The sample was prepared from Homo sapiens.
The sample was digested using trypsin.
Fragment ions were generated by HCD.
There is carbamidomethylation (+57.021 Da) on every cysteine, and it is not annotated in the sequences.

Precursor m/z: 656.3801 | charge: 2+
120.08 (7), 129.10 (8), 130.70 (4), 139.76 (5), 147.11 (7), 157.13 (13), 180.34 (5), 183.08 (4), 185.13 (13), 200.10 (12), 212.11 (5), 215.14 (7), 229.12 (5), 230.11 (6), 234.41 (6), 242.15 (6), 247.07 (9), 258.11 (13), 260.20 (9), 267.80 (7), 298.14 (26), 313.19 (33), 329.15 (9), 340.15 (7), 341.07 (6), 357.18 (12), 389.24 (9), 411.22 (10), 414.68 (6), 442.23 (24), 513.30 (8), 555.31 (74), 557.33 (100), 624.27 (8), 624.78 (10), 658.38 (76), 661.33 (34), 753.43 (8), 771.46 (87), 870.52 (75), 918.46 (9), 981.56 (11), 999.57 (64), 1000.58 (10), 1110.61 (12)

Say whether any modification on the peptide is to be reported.
Yes, the peptide carries deamidation on Q10.

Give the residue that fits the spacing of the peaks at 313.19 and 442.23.
Spacing 129.04 -> glutamate (E), residue mass 129.04.

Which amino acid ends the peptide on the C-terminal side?
Lysine [K].

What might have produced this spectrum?
LAQEVLTPAQ(deam)IK (near certain)

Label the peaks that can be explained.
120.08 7 n/a
129.10 8 y1-H2O
130.70 4 n/a
139.76 5 n/a
147.11 7 y1
157.13 13 a2
180.34 5 n/a
183.08 4 n/a
185.13 13 b2
200.10 12 int. AQ
212.11 5 n/a
215.14 7 int. LT
229.12 5 int. EV
230.11 6 int. QE-CO
234.41 6 n/a
242.15 6 n/a
247.07 9 n/a
258.11 13 int. QE
260.20 9 y2
267.80 7 n/a
298.14 26 int. PAQ(deam)
313.19 33 b3
329.15 9 n/a
340.15 7 n/a
341.07 6 n/a
357.18 12 int. QEV
389.24 9 y3
411.22 10 int. PAQ(deam)I
414.68 6 n/a
442.23 24 b4
513.30 8 n/a
555.31 74 y10-H2O++
557.33 100 y5
624.27 8 n/a
624.78 10 n/a
658.38 76 y6
661.33 34 n/a
753.43 8 n/a
771.46 87 y7
870.52 75 y8
918.46 9 n/a
981.56 11 y9-H2O
999.57 64 y9
1000.58 10 n/a
1110.61 12 y10-NH3

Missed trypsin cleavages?
Zero.

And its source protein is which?
LanC-like protein 3 (LANCL3, Q6ZV70), residues 188 to 199.

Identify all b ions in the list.
b2, b3 and b4.